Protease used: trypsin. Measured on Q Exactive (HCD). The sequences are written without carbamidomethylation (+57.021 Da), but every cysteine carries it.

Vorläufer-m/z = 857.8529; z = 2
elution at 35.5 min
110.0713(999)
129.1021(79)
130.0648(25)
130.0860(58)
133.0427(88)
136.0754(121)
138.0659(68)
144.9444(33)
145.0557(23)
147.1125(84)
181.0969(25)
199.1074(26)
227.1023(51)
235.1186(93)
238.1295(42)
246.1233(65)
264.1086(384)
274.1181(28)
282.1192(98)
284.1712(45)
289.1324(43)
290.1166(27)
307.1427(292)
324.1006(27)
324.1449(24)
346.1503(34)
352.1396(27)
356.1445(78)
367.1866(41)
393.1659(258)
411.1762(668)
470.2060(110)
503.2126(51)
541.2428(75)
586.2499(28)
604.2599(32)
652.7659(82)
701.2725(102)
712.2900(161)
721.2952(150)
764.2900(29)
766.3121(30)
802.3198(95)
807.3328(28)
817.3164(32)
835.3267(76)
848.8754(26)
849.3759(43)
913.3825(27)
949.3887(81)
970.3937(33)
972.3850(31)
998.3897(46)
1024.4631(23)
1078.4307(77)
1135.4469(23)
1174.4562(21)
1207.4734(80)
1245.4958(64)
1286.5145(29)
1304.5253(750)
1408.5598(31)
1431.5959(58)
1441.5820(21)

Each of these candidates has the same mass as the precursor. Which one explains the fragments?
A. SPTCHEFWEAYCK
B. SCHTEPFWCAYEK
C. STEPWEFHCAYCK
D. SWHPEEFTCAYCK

D = SWHPEEFTCAYCK. b and y ions with a match: 7 for A, 1 for B, 8 for C and 20 for D.

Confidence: 99%
Ions assigned:
y1: 147.1125
y2: 307.1427
y3: 470.2060
y4: 541.2428
y5: 701.2725
y6: 802.3198
y7: 949.3887
y8: 1078.4307
y9: 1207.4734
y10: 1304.5253
y10++: 652.7659
y11: 1441.5820
y11++: 721.2952
b2: 274.1181
b3: 411.1762
b6: 766.3121
b7: 913.3825
b9: 1174.4562
b10: 1245.4958
b11: 1408.5598
y1-H2O: 129.1021
y1-NH3: 130.0860
y2-H2O: 289.1324
y2-NH3: 290.1166
y10-H2O: 1286.5145
y11-H2O++: 712.2900
b3-H2O: 393.1659
a2: 246.1233
internal-PE-CO: 199.1074
internal-PE: 227.1023
internal-HP: 235.1186
internal-YC: 324.1006
internal-WH: 324.1449
internal-PEE: 356.1445
internal-PEEF: 503.2126
internal-PEEFT: 604.2599
internal-PEEFTC: 764.2900
imm(H): 110.0713
imm(C(cam)): 133.0427
imm(Y): 136.0754